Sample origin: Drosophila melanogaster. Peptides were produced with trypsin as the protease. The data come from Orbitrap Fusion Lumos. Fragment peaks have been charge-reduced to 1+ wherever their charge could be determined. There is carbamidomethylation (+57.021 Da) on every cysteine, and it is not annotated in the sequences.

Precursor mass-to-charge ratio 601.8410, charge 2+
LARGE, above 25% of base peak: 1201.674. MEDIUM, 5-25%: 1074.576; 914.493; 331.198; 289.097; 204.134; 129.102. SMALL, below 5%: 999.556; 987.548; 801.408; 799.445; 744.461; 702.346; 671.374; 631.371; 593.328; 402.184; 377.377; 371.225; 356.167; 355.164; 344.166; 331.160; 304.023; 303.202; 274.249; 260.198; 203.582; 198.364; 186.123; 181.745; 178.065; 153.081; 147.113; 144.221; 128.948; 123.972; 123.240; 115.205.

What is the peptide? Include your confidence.
KSDQLVQTVGK (confident)

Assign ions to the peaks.
147.113 y1 +K | 204.134 y2 +G | 303.202 y3 +V | 631.371 y6 +VQT | 744.461 y7 +L | 987.548 y9 +DQ | 1074.576 y10 +S | 331.160 b3 +KSD | 671.374 b6 +QLV | 999.556 b9 +QTV | 129.102 y1-H2O | 186.123 y2-H2O | 593.328 precursor-NH3++

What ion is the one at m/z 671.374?
The annotation at m/z 671.374 is b6, which stands for the first 6 residues (KSDQLV), charge 1+.

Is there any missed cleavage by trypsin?
Missed sites: 1, after K1.

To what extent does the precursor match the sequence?
Taking 601.8406 as the calculated m/z, the error equals +0.7 ppm.